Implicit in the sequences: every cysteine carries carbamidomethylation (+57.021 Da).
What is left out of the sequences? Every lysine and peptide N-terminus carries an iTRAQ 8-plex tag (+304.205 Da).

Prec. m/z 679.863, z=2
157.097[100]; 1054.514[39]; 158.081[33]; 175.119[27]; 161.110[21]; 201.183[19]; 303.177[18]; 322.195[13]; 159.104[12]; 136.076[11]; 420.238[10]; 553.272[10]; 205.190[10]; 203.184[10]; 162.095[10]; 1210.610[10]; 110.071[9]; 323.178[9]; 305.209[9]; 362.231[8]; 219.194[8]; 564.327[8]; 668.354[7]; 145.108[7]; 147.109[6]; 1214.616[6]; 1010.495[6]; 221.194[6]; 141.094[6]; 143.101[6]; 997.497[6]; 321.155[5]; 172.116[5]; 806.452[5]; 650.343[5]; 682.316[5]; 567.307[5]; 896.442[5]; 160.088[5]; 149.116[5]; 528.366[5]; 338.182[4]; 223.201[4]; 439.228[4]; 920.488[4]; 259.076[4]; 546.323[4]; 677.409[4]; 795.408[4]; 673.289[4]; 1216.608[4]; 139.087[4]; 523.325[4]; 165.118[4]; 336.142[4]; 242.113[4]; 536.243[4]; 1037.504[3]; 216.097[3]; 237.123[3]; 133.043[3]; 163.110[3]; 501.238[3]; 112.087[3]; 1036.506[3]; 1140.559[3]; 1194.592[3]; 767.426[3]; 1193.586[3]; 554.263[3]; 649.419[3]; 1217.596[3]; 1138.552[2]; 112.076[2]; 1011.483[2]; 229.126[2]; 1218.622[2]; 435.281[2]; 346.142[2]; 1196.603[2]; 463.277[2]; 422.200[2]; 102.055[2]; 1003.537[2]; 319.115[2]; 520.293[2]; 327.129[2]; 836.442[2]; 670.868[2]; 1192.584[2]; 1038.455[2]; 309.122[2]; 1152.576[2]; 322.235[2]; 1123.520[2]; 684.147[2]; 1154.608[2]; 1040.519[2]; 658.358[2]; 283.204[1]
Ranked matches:
- GTTIENTYR (99%)
Molecular formula: C51[13C]7H95N16[15N]O20
Calculated monoisotopic mass: 1357.7144 Da
Matched intensity: 22%
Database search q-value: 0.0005
Order not shown by the fragments: none
Identified fragments:
| m/z | ion |
|---|---|
| 175.119 | y_1 |
| 338.182 | y_2 |
| 439.228 | y_3 |
| 553.272 | y_4 |
| 682.316 | y_5 |
| 795.408 | y_6 |
| 896.442 | y_7 |
| 997.497 | y_8 |
| 362.231 | b_1 |
| 463.277 | b_2 |
| 564.327 | b_3 |
| 677.409 | b_4 |
| 806.452 | b_5 |
| 920.488 | b_6 |
| 321.155 | y_2-NH3 |
| 422.200 | y_3-NH3 |
| 536.243 | y_4-NH3 |
| 546.323 | b_3-H2O |
| 1003.537 | b_7-H2O |
| 435.281 | a_2 |
| 649.419 | a_4 |
| 670.868 | p-H2O++ |
| 102.055 | immonium E |
| 112.087 | immonium R-NH3 |
| 136.076 | immonium Y |
| 305.209 | whole tag |

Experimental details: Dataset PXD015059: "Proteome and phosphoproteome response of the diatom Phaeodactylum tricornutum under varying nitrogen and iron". The sample analysed here came from Phaeodactylum tricornutum. Sample conditions: material: cells. The protease here was trypsin. Data acquired on LTQ Orbitrap Velos.